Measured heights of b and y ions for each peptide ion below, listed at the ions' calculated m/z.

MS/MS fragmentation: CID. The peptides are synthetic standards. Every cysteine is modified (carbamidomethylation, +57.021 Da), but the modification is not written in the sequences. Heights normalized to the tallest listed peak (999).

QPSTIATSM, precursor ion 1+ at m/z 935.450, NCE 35
[313.151,74] b3
[338.138,37] y3
[409.175,74] y4
[414.198,185] b4
[522.259,148] y5
[527.282,407] b5
[598.320,740] b6
[623.307,296] y6
[699.367,925] b7
[710.339,222] y7
[786.399,999] b8
[807.392,259] y8

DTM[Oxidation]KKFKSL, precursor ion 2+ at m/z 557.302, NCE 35
[217.082,20] b2
[219.134,80] y2
[347.229,50] y3
[364.117,30] b3
[448.239,669] b7^2+
[449.265,160] y7^2+
[492.212,270] b4
[494.297,90] y4
[499.789,999] y8^2+
[620.307,60] b5
[622.392,130] y5
[750.487,110] y6
[767.376,70] b6
[895.471,80] b7
[897.523,30] y7

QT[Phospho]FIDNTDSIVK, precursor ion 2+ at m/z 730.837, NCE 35
[246.181,80] y2
[310.080,50] b2
[359.265,100] y3
[446.297,200] y4
[457.148,90] b3
[502.767,110] y9^2+
[561.324,200] y5
[570.232,220] b4
[576.301,50] y10^2+
[662.372,280] y6
[666.808,150] y11^2+
[685.259,140] b5
[776.415,380] y7
[799.302,10] b6
[891.442,999] y8
[900.350,60] b7
[1004.526,210] y9
[1015.377,20] b8
[1102.409,20] b9
[1151.594,120] y10
[1314.561,40] b11
[1332.608,10] y11

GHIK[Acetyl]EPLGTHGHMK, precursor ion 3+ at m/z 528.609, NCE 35
[195.088,290] b2
[278.153,50] y2
[304.164,10] b5^2+
[305.150,60] y5^2+
[308.172,140] b3
[352.690,160] b6^2+
[355.674,40] y6^2+
[384.185,60] y7^2+
[409.232,40] b7^2+
[415.212,20] y3
[437.743,40] b8^2+
[472.234,100] y4
[478.277,80] b4
[488.267,30] b9^2+
[489.253,330] y9^2+
[553.774,30] y10^2+
[556.796,30] b10^2+
[585.307,20] b11^2+
[607.320,240] b5
[609.293,100] y5
[638.827,440] y11^2+
[653.836,230] b12^2+
[695.369,999] y12^2+
[704.373,30] b6
[710.340,100] y6
[719.356,230] b13^2+
[767.362,260] y7
[817.457,40] b7
[874.478,20] b8
[880.446,10] y8
[975.526,30] b9
[977.499,100] y9
[1106.541,30] y10

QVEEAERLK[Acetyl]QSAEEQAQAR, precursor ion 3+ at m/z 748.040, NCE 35
[228.134,10] b2
[246.156,130] y2
[287.159,10] y5^2+
[357.177,50] b3
[374.215,270] y3
[416.201,50] y7^2+
[421.704,10] b7^2+
[445.252,420] y4
[451.720,20] y8^2+
[486.219,30] b4
[495.236,40] y9^2+
[557.257,30] b5
[559.265,130] y10^2+
[563.299,230] b9^2+
[573.310,320] y5
[627.328,210] b10^2+
[644.318,200] y11^2+
[670.844,90] b11^2+
[686.299,30] b6
[700.860,90] y12^2+
[702.353,500] y6
[706.362,400] b12^2+
[770.884,300] b13^2+
[778.911,150] y13^2+
[831.396,849] y7
[835.405,280] b14^2+
[842.400,30] b7
[843.432,180] y14^2+
[878.950,230] y15^2+
[899.434,310] b15^2+
[902.433,200] y8
[934.953,440] b16^2+
[943.472,240] y16^2+
[955.484,220] b8
[989.465,400] y9
[998.982,500] b17^2+
[1007.993,999] y17^2+
[1034.501,250] b18^2+
[1057.527,40] y18^2+
[1117.523,280] y10
[1125.590,110] b9
[1253.648,40] b10
[1287.629,20] y11
[1340.680,10] b11
[1411.718,10] b12